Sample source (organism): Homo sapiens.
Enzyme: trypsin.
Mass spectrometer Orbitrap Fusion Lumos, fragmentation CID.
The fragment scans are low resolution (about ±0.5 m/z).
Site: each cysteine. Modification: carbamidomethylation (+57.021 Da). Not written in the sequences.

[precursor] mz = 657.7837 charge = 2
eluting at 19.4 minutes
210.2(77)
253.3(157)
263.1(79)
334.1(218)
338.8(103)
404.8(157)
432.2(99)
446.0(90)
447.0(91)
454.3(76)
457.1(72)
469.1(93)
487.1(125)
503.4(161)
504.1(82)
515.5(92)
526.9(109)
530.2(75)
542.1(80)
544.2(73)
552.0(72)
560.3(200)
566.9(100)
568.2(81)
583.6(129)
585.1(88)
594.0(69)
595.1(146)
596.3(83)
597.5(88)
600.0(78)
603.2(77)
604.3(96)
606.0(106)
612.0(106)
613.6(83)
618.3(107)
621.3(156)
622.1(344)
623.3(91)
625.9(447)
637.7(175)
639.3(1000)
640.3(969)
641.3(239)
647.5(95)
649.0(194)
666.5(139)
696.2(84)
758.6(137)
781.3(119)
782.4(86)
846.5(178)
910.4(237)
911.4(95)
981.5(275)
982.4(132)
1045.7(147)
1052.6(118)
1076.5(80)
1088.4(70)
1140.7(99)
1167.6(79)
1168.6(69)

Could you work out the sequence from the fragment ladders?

For precursor m/z 657.7837 and charge 2+: neutral mass 1313.553 Da.

y-ion series, C-terminus onward, starting at 19.018 (water plus a proton):
y? 432.2: +413.2 = a stretch that the mass alone does not identify
y? 503.4: +71.2 = A
y? 666.5: +163.1 = Y
y? 781.3: +114.8 = D
y? 910.4: +129.1 = E
y? 981.5: +71.1 = A
y? 1052.6: +71.1 = A
y? 1167.6: +115.0 = D
The whole peptide (MH+) lies 147.0 above the last y ion, matching perhaps F, or M(+15.99)

b series (read from the N-terminus; start 1.007, a proton):
b2 263.1: +262.1 = possibly D + F, or D + M(+15.99), or M + M, or V + Y
b3 334.1: +71.0 = A

These singly charged ions give only part of the sequence: [gap 147.0]DAAEDYA[gap 413.2].

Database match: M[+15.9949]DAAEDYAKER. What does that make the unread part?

147.0 Da is M[+15.9949], whose residues add up to 147.035.
413.2 Da is KER, whose residues add up to 413.239.
The peptide's calculated mass is 1313.556 Da.

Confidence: 99%
Peaks accounted for: 981.5: y8, 910.4: y7, 334.1: b3, 503.4: y4, 666.5: y5, 982.4: y8 isotope, 781.3: y6, 1052.6: y9, 526.9: y9^2, 432.2: y3, 911.4: y7 isotope, 1167.6: y10, 263.1: b2, 1168.6: y10 isotope